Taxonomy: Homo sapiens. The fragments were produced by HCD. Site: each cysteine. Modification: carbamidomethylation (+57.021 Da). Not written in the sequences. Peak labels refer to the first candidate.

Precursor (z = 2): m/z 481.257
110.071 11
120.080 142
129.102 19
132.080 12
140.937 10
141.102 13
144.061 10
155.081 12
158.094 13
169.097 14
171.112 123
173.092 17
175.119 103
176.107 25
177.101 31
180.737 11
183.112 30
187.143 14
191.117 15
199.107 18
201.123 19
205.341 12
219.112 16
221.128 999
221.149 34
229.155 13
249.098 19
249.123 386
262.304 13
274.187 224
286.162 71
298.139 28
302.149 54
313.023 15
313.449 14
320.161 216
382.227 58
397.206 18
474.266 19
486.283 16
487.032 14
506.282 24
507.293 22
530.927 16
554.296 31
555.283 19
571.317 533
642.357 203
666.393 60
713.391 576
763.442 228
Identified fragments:
- y1, 175.119
- y2, 274.187
- y4, 474.266
- y5, 571.317
- y5^2, 286.162
- y6, 642.357
- y7, 713.391
- b2, 249.123
- b3, 320.161
- y1-NH3, 158.094
- y5-NH3, 554.296
- b3-H2O, 302.149
- a2, 221.128
- int. AP-CO, 141.102
- int. AP, 169.097
- int. FA-CO, 191.117
- int. FA, 219.112
- int. PAE, 298.139
- int. PAEV, 397.206
- immonium F, 120.080
First choice: TFAAPAEVR, confident
Modified residues: none; Monoisotopic mass: 960.5029 Da; Explained intensity: 80%; Bond coverage: 6 of 8; From protein: Spindlin interactor and repressor of chromatin-binding protein (SPINDOC, Q9BUA3); Position in protein: 255-263; Protein's organism: Homo sapiens; Measured neutral mass: 960.499 Da; Order not shown by the fragments: T1-F2, A6-E7